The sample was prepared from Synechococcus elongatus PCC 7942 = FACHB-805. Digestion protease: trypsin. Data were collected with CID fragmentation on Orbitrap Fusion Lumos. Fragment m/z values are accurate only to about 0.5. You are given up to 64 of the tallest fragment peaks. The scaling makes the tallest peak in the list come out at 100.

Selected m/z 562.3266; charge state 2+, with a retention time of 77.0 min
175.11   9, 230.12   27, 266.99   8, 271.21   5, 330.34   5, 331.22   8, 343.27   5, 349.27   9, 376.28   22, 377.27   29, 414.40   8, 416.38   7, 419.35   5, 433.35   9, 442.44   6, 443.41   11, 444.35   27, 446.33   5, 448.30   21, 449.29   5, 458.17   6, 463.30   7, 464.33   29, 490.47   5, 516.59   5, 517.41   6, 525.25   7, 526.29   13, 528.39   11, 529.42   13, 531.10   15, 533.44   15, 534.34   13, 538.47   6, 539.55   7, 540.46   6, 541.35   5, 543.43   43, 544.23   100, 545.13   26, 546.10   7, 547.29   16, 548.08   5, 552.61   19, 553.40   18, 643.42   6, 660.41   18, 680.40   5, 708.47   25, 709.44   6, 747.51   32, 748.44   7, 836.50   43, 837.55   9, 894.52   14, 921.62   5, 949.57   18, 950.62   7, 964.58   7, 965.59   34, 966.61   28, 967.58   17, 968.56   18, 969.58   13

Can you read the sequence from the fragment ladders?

Precursor neutral mass is 1122.639 Da (m/z 562.3266, charge state 2+).

y fragments, read from the C-terminus, starting with one water and one proton (19.018):
y1 175.11: +156.09 = R
y3 416.38: +241.27 = possibly L/I + Q
y5 660.41: +244.03 = possibly D + E, or F + P, or L/I + M, or M(+15.99) + P
y6 747.51: +87.10 = S
Beyond the last y ion, up to the whole peptide (MH+): 376.14 = F with the terminal +229.16

b fragments, read from the N-terminus, starting with one proton (1.007):
b1 377.27: +376.26 = F with the terminal +229.16
b2 464.33: +87.06 = S
b4 708.47: +244.14 = possibly D + E, or F + P, or L/I + M, or M(+15.99) + P
b5 836.50: +128.03 = Q
b6 949.57: +113.07 = L/I
From the end of the b ladder to the whole peptide (MH+, less water): 156.07 = R

Result: (tmt)-FS[gap 244.14]QLR, incomplete where a mass is shown. Mass does not tell L from I, so L stands for either.

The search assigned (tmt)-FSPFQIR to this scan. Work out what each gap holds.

244.14 = PF (calculated 244.121)
Peptide mass: 1122.639 Da (calculated).

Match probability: 0.90
Annotated peaks:
y1	175.11
y2-NH3	271.21
a1	349.27
b1	377.27
y3	416.38
b2-H2O	446.33
b2	464.33
a3	533.44
b3-H2O	543.43
y5-NH3	643.42
y5	660.41
a4	680.40
b4	708.47
b4 M+1	709.44
y6	747.51
y6 M+1	748.44
b5	836.50
b5 M+1	837.55
a6	921.62
b6	949.57
b6 M+1	950.62